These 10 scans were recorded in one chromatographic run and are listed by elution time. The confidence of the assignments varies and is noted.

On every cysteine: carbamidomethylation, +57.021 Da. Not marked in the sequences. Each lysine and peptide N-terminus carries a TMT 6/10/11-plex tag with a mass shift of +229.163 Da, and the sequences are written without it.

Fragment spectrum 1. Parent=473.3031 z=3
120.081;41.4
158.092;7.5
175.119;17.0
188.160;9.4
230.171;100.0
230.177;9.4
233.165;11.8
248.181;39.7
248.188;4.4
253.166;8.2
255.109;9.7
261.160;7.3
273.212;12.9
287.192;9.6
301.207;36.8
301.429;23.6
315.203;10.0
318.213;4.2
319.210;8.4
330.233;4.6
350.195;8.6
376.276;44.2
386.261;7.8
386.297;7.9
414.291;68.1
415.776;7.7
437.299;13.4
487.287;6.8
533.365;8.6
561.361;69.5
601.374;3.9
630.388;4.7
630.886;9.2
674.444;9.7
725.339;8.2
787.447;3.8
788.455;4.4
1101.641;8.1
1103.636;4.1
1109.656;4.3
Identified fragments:
376.276 → y1 +K
301.207 → b1 +A
414.291 → b2 +L
561.361 → b3 +F
674.444 → b4 +L
415.776 → b5^2 +R
273.212 → a1
386.297 → a2
533.365 → a3
233.165 → internal LF-28
261.160 → internal LF
120.081 → imm. F
230.171 → intact tag
Ranked matches:
1. ALFLRDPK (85%)

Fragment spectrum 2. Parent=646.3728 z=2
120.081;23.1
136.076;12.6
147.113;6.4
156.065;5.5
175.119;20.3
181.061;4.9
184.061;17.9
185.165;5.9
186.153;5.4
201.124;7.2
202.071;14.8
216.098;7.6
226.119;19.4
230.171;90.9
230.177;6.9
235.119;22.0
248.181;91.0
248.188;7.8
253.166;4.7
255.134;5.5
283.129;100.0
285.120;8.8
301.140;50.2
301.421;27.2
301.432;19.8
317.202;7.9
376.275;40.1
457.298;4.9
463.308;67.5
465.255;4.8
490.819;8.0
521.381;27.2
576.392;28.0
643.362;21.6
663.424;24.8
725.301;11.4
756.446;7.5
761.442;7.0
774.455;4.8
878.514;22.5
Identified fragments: none
Ranked matches: no confident match

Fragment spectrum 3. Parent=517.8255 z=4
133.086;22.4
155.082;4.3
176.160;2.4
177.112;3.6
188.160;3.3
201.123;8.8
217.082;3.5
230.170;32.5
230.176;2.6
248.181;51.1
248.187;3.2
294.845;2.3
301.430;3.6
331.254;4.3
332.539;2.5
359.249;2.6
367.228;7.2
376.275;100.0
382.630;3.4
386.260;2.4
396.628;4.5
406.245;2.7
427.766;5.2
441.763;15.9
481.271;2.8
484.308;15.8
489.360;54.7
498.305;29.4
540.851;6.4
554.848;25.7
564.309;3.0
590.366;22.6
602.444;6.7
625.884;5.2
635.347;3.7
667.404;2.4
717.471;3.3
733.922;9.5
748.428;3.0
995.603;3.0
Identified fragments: none
Ranked matches: no peptide assigned

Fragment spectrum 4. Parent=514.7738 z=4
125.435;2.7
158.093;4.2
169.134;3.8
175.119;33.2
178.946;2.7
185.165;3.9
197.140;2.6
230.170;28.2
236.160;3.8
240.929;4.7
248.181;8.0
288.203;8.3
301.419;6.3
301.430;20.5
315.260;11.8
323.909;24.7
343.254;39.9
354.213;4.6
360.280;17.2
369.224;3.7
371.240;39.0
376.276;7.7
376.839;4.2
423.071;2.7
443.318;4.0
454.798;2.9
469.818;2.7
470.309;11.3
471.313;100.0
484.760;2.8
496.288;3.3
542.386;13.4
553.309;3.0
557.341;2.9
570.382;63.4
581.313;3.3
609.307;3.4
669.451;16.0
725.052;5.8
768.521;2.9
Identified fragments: none
Ranked matches: none found

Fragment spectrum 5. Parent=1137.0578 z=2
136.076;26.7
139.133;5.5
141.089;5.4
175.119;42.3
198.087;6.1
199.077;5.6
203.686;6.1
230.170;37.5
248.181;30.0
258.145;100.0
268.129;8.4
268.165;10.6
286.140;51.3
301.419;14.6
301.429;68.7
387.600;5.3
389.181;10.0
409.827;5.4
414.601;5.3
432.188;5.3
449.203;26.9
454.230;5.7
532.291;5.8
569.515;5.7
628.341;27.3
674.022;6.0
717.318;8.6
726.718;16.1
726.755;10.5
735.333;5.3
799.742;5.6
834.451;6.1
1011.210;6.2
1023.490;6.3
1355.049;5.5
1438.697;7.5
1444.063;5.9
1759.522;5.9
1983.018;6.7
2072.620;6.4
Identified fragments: none
Ranked matches: no confident match

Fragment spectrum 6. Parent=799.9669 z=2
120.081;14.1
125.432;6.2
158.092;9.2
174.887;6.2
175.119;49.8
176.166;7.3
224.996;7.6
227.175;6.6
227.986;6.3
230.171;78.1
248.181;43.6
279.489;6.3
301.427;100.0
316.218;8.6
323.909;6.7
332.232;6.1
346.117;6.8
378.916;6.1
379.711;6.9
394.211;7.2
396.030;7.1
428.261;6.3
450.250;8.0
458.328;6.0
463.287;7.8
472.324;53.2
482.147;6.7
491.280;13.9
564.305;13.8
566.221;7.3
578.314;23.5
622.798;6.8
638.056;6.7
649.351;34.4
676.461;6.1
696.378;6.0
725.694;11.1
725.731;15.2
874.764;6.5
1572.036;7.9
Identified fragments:
175.119 → y1 +R
472.324 → y4 +LLA
491.280 → b2 +NF
578.314 → b3 +S
649.351 → b4 +A
450.250 → b6^2 +HL
564.305 → b8^2 +LD
158.092 → y1-17
316.218 → a1
463.287 → a2
120.081 → imm. F
230.171 → intact tag
Ranked matches:
1. NFSAHLLDLLAR (80%)

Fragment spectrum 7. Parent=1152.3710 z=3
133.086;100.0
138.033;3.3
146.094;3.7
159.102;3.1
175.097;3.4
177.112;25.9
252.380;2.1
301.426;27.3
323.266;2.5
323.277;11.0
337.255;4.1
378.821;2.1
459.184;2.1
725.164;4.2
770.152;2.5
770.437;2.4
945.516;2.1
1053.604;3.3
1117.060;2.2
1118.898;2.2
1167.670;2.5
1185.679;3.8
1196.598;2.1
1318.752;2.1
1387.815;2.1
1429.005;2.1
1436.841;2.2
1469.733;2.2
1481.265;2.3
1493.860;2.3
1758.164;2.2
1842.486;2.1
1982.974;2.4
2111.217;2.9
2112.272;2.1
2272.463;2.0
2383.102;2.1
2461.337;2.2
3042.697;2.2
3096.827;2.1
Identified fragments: none
Ranked matches: not identified

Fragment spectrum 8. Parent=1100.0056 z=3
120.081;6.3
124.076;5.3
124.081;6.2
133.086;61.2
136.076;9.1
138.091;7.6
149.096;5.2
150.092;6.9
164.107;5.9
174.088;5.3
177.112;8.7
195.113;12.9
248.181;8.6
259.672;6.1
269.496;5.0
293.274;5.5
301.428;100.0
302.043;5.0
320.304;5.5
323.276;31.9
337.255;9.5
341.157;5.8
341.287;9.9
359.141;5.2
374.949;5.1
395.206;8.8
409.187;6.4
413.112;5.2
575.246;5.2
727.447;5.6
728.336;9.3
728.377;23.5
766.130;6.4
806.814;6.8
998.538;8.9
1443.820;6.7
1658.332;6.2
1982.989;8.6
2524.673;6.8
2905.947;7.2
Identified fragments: none
Ranked matches: no confident match

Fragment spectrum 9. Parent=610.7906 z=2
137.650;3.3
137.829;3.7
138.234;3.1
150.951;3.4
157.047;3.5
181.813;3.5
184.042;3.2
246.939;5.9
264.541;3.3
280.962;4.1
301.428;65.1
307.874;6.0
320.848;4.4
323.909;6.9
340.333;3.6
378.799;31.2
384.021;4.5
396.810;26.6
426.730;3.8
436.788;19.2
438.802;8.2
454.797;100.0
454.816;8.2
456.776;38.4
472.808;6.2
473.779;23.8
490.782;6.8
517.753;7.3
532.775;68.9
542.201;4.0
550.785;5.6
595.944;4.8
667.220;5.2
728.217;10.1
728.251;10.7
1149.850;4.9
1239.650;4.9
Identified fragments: none
Ranked matches: unassigned

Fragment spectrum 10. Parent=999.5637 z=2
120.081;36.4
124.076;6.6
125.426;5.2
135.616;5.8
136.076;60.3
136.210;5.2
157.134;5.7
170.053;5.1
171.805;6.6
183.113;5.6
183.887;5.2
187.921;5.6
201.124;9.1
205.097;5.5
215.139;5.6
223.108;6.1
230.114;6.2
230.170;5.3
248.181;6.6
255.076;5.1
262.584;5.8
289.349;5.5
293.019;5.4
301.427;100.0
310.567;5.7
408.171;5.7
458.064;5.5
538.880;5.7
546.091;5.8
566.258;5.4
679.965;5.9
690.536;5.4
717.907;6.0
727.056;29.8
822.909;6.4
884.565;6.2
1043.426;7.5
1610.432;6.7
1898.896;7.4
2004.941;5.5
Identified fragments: none
Ranked matches: no confident match

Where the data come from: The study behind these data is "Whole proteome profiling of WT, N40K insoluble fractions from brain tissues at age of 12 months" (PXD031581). Source organism: Mus musculus. The sample: run type: fraction series; material: hippocampus; time: 12 months of age; extract: RIPA-insoluble fraction (8 M urea, 2% SDS); tmt mix: wild type and N40K transgenic; fraction: 36. Digestion: trypsin. Instrument: Q Exactive HF (fragmentation by HCD).